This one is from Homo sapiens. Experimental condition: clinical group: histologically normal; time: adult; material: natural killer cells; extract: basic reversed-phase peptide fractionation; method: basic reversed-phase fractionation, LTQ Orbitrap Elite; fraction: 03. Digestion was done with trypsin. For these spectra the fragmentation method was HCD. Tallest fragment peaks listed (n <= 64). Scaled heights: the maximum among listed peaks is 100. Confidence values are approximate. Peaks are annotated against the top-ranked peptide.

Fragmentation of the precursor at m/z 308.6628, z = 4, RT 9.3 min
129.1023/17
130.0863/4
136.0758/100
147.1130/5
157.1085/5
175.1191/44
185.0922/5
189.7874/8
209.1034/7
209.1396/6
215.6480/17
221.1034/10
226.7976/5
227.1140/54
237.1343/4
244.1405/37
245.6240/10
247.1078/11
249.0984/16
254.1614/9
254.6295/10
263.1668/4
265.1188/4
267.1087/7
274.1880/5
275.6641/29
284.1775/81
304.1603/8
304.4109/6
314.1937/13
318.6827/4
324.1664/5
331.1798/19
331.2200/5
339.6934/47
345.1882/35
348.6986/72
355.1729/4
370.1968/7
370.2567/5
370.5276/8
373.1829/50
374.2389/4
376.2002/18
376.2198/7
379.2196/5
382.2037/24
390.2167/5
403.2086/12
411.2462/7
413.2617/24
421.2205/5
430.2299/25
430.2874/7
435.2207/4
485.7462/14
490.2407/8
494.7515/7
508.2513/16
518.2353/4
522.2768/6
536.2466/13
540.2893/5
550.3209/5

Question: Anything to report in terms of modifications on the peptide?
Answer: No, none.

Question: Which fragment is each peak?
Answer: 136.0758 imm(Y), 157.1085 y1-18, 175.1191 y1, 189.7874 y4^3, 209.1396 internal HV-28, 215.6480 y3^2, 227.1140 b2-17, 237.1343 internal HV, 244.1405 b2, 249.0984 internal EH-18, 267.1087 internal EH, 275.6641 y4-17^2, 284.1775 y4^2, 304.1603 precursor-18^4, 304.4109 precursor-18^4 iso1, 314.1937 y2-17, 331.2200 y2, 339.6934 y5-18^2, 345.1882 a3, 348.6986 y5^2, 355.1729 b3-18, 373.1829 b3, 382.2037 y8^3, 413.2617 y3-17, 421.2205 y6-18^2, 430.2299 y6^2, 430.2874 y3, 485.7462 y7-18^2, 494.7515 y7^2, 508.2513 a4, 518.2353 b4-18, 522.2768 internal EHVR, 536.2466 b4, 550.3209 y4-17

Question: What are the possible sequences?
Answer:
1. SREYEHVRR: 0.99

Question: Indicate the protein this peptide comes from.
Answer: Serine/threonine-protein kinase 10 (STK10, O94804), residues 20 to 28.

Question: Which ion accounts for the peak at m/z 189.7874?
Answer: Peak m/z 189.7874 -> y4^3: the last 4 residues (HVRR), charge 3+.